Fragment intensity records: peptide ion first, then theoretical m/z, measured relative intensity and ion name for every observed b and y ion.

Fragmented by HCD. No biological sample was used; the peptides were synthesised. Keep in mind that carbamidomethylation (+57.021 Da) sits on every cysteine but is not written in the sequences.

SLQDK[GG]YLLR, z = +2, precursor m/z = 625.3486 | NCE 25
(175.119,38) "y1"
(201.123,41) "b2"
(288.203,41) "y2"
(329.182,18) "b3"
(401.287,22) "y3"
(444.209,12) "b4"
(525.291,80) "y7^2+"
(564.350,42) "y4"
(581.833,19) "y8^2+"
(686.347,15) "b5"
(806.488,31) "y5"
(849.410,10) "b6"
(921.515,100) "y6"
(962.494,26) "b7"
(1049.574,100) "y7"
(1075.578,18) "b8"

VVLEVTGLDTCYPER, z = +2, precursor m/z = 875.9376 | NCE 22
(175.119,3) "y1"
(199.144,22) "b2"
(304.162,1) "y2"
(312.228,15) "b3"
(401.214,43) "y3"
(441.271,47) "b4"
(540.339,30) "b5"
(564.278,14) "y4"
(606.272,3) "y10^2+"
(641.387,16) "b6"
(655.806,6) "y11^2+"
(698.408,12) "b7"
(720.327,6) "y12^2+"
(724.308,9) "y5"
(776.869,32) "y13^2+"
(811.492,15) "b8"
(825.356,20) "y6"
(926.519,6) "b9"
(940.383,52) "y7"
(1027.567,5) "b10"
(1053.467,21) "y8"
(1110.488,79) "y9"
(1187.598,3) "b11"
(1211.536,100) "y10"
(1310.604,36) "y11"
(1350.661,9) "b12"
(1439.647,20) "y12"
(1552.731,12) "y13"

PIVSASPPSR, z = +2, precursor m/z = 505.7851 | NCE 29
(175.119,6) "y1"
(211.144,62) "b2"
(310.213,15) "b3"
(397.245,4) "b4"
(456.257,19) "y4"
(457.259,1) "y9^2+"
(468.282,2) "b5"
(543.289,23) "y5"
(555.314,3) "b6"
(614.326,14) "y6"
(701.358,71) "y7"
(800.426,100) "y8"
(913.510,11) "y9"

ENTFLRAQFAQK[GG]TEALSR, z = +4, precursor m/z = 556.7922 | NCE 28
(175.119,8) "y1"
(188.121,2) "y3^2+"
(223.640,2) "y4^2+"
(244.093,14) "b2"
(262.151,25) "y2"
(338.685,2) "y6^2+"
(345.140,4) "b3"
(373.204,2) "y9^3+"
(375.235,38) "y3"
(446.272,71) "y4"
(459.754,23) "y7^2+"
(480.749,3) "b8^2+"
(523.783,20) "y8^2+"
(540.625,49) "y13^3+"
(559.302,30) "y9^2+"
(575.315,78) "y5"
(578.320,80) "y14^3+"
(627.343,49) "y15^3+"
(632.836,33) "y10^2+"
(661.025,52) "y16^3+"
(676.362,100) "y6"
(699.040,9) "y17^3+"
(732.384,9) "y12^2+"
(810.434,4) "y13^2+"
(866.976,6) "y14^2+"
(918.500,27) "y7"
(925.463,11) "b15^2+"
(940.510,3) "y15^2+"
(1046.559,8) "y8"
(1117.596,4) "y9"

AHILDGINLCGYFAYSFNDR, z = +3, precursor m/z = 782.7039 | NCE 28
(175.119,23) "y1"
(209.103,9) "b2"
(290.146,8) "y2"
(304.164,3) "b6^2+"
(322.187,11) "b3"
(360.706,3) "b7^2+"
(401.180,2) "y6^2+"
(404.189,9) "y3"
(417.727,10) "b8^2+"
(435.271,2) "b4"
(474.269,16) "b9^2+"
(510.233,3) "y8^2+"
(550.298,9) "b5"
(551.257,24) "y4"
(554.284,3) "b10^2+"
(582.795,8) "b11^2+"
(638.289,73) "y5"
(664.327,15) "b12^2+"
(720.404,26) "b7"
(737.861,10) "b13^2+"
(801.353,100) "y6"
(834.447,57) "b8"
(872.390,91) "y7"
(947.531,28) "b9"
(1019.458,69) "y8"
(1107.562,11) "b10"
(1164.583,26) "b11"
(1182.521,11) "y9"
(1239.543,33) "y10"
(1327.646,14) "b12"
(1399.574,13) "y11"

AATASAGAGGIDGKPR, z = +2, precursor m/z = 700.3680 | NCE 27
(143.081,4) "b2"
(244.129,16) "b3"
(272.172,25) "y2"
(315.166,10) "b4"
(402.198,12) "b5"
(457.288,28) "y4"
(464.254,6) "y10^2+"
(473.235,11) "b6"
(499.773,7) "y11^2+"
(530.257,7) "b7"
(543.289,23) "y12^2+"
(572.315,12) "y5"
(578.807,24) "y13^2+"
(601.294,9) "b8"
(629.331,50) "y14^2+"
(658.315,4) "b9"
(664.849,7) "y15^2+"
(685.399,4) "y6"
(715.337,3) "b10"
(742.421,16) "y7"
(799.442,60) "y8"
(828.421,4) "b11"
(870.479,23) "y9"
(927.501,100) "y10"
(943.448,9) "b12"
(998.538,35) "y11"
(1085.570,49) "y12"
(1128.564,8) "b14"
(1156.607,13) "y13"
(1257.655,4) "y14"

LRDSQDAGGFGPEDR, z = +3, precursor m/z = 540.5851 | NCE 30
(175.119,6) "y1"
(258.624,20) "y4^2+"
(270.192,3) "b2"
(287.135,18) "y5^2+"
(290.146,10) "y2"
(358.172,19) "b6^2+"
(360.669,10) "y6^2+"
(389.180,3) "y7^2+"
(393.691,4) "b7^2+"
(419.188,6) "y3"
(422.201,5) "b8^2+"
(450.712,4) "b9^2+"
(472.251,3) "b4"
(516.241,44) "y4"
(573.263,100) "y5"
(600.310,8) "b5"
(715.337,39) "b6"
(720.331,19) "y6"
(777.353,17) "y7"
(786.374,16) "b7"
(834.374,48) "y8"
(843.396,13) "b8"
(900.417,43) "b9"
(905.411,5) "y9"
(1020.438,3) "y10"
(1047.485,6) "b10"